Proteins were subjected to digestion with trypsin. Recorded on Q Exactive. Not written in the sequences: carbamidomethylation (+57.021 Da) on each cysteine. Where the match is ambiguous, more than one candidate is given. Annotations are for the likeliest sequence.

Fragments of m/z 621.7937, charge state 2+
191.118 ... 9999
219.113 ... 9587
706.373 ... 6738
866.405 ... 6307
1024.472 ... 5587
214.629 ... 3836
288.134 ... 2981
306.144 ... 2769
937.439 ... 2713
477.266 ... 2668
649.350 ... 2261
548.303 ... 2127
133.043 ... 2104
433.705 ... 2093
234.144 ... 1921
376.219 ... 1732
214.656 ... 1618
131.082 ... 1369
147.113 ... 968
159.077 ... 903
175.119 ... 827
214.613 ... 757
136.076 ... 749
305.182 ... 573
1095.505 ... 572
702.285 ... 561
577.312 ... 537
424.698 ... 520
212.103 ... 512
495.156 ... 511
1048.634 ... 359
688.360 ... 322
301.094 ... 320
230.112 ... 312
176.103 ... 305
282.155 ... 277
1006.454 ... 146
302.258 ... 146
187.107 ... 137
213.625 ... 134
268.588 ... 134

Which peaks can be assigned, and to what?
147.113 (y1 +K); 234.144 (y2 +S); 305.182 (y3 +A); 376.219 (y4 +A); 477.266 (y5 +T); 548.303 (y6 +A); 649.350 (y7 +T); 706.373 (y8 +G); 866.405 (y9 +C); 433.705 (y9(2+)); 937.439 (y10 +A); 1024.472 (y11 +S); 1095.505 (y12 +A); 219.113 (b2 +FA); 306.144 (b3 +S); 688.360 (y8-18); 424.698 (y9-18(2+)); 1006.454 (y11-18); 288.134 (b3-18); 191.118 (a2); 131.082 (int AS-28); 159.077 (int AS); 212.103 (int ASA-18); 230.112 (int ASA); 133.043 (C(cam) immonium)

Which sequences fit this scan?
- FASACGTATAASK [confident, 99%]

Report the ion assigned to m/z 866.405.
The ion y9 accounts for m/z 866.405: the last 9 residues (CGTATAASK), charge 1+.

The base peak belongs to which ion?
The peak at m/z 191.118 belongs to a2, i.e. the first 2 residues (FA), charge 1+, minus CO.

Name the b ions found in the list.
b2 and b3.

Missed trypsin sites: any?
The peptide contains none.